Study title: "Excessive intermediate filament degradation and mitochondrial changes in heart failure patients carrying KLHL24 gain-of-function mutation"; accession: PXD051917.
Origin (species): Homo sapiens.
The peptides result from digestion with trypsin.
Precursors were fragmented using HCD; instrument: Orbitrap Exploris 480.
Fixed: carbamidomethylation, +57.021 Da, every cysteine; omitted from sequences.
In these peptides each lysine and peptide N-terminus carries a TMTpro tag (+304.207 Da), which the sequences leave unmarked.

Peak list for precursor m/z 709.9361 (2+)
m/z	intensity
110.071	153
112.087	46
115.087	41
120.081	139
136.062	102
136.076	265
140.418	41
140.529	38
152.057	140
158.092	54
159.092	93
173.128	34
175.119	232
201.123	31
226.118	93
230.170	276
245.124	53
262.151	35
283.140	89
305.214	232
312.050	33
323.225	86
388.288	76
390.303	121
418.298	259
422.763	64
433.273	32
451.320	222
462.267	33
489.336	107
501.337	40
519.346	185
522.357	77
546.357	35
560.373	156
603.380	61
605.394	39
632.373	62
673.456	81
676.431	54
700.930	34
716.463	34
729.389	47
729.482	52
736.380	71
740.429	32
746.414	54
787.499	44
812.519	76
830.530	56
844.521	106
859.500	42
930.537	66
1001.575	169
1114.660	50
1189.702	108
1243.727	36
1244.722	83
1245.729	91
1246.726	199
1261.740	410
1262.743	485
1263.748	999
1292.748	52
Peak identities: 175.119 = y1, 262.151 = y2, 462.267 = y4, 632.373 = y6, 746.414 = y7, 859.500 = y8, 930.537 = y9, 1001.575 = y10, 418.298 = b1, 489.336 = b2, 560.373 = b3, 673.456 = b4, 787.499 = b5, 844.521 = b6, 158.092 = y1-NH3, 245.124 = y2-NH3, 729.389 = y7-NH3, 390.303 = a1, 700.930 = prec-H2O^2+, 112.087 = imm. R-NH3, 305.214 = cleaved tag
Possible peptides:
1) LAALNGLSLSR 0.99
Modified residues: only the fixed ones
Chemical formula: C56[13C]7H112N16[15N]2O18
Mass error: -0.1 ppm
Matched intensity: 27%
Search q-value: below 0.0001
Protein match: Tyrosine-protein phosphatase non-receptor type 21 (PTPN21, Q16825)
Neutral mass: 1417.858 Da